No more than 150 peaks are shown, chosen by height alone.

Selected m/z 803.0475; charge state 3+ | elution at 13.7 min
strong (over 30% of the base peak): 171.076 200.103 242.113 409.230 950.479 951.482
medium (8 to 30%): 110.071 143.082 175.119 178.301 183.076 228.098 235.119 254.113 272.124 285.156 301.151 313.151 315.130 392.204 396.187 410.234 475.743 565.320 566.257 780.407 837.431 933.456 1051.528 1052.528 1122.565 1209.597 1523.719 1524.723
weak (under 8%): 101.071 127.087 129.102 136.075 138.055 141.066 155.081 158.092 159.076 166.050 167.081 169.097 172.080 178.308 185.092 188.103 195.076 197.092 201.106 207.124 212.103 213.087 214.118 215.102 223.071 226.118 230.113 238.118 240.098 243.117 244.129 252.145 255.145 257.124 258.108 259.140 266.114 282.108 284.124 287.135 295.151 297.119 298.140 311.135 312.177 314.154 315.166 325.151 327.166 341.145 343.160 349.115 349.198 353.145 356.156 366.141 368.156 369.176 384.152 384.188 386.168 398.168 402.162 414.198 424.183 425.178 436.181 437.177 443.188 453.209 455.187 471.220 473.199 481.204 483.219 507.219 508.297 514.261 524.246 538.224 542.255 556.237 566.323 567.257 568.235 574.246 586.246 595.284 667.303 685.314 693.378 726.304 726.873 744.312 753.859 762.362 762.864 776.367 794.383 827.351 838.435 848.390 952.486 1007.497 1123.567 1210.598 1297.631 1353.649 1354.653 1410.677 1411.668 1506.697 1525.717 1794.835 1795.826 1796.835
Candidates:
* AQTP(ox)GAAP(ox)GTP(ox)GGSSATP(ox)GSQGVPHR [0.75]
Interpreted peaks: [(101.071, "immonium Q"), (110.071, "immonium H"), (141.066, "GT-H2O internal"), (143.082, "AA internal"), (158.092, "y1-NH3+"), (159.076, "GT internal"), (171.076, "P(ox)G internal"), (172.080, "P(ox)G internal 13C"), (175.119, "y1+"), (183.076, "b2-NH3+"), (185.092, "AP(ox) internal"), (197.092, "TP(ox)-H2O internal"), (200.103, "b2+"), (201.106, "b2+ 13C"), (207.124, "PH-CO internal"), (212.103, "QT-H2O internal"), (215.102, "TP(ox) internal"), (228.098, "P(ox)GG internal"), (230.113, "QT internal"), (235.119, "PH internal"), (240.098, "P(ox)GS-H2O internal"), (242.113, "P(ox)GA internal"), (243.117, "P(ox)GA internal 13C"), (254.113, "TP(ox)G-H2O internal"), (258.108, "P(ox)GS internal"), (272.124, "TP(ox)G internal"), (284.124, "b3-NH3+"), (285.156, "QGV internal"), (295.151, "y2-NH3+"), (301.151, "b3+"), (312.177, "y2+"), (313.151, "P(ox)GAA internal"), (314.154, "P(ox)GAA internal 13C"), (315.130, "P(ox)GGS internal"), (325.151, "QTP(ox)-H2O internal"), (343.160, "QTP(ox) internal"), (386.168, "P(ox)GSQ internal"), (392.204, "y3-NH3+"), (396.187, "b4-H2O+"), (402.162, "P(ox)GGSS internal"), (409.230, "y3+"), (410.234, "y3+ 13C"), (414.198, "b4+"), (443.188, "P(ox)GSQG internal"), (453.209, "b5-H2O+"), (471.220, "b5+"), (473.199, "P(ox)GGSSA internal"), (475.743, "y9++"), (483.219, "P(ox)GAAP(ox)G internal"), (508.297, "y4+"), (514.261, "a6+"), (524.246, "b6-H2O+"), (542.255, "b6+"), (565.320, "y5+"), (566.323, "y5+ 13C"), (595.284, "b7-H2O+"), (693.378, "y6+"), (762.362, "y16++"), (762.864, "y16++ 13C"), (780.407, "y7+"), (837.431, "y8+"), (838.435, "y8+ 13C"), (950.479, "y9+"), (951.482, "y9+ 13C"), (952.486, "y9+ 13C2"), (1051.528, "y10+"), (1052.528, "y10+ 13C"), (1122.565, "y11+"), (1123.567, "y11+ 13C"), (1209.597, "y12+"), (1210.598, "y12+ 13C"), (1353.649, "y14+"), (1354.653, "y14+ 13C"), (1410.677, "y15+"), (1411.668, "y15+ 13C"), (1506.697, "y16-NH3+"), (1523.719, "y16+"), (1524.723, "y16+ 13C"), (1525.717, "y16+ 13C2"), (1794.835, "y19+"), (1795.826, "y19+ 13C"), (1796.835, "y19+ 13C2")]

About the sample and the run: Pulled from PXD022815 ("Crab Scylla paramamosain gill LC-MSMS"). Origin (species): Scylla paramamosain. Protease: trypsin. Instrument: Orbitrap Fusion Lumos, HCD.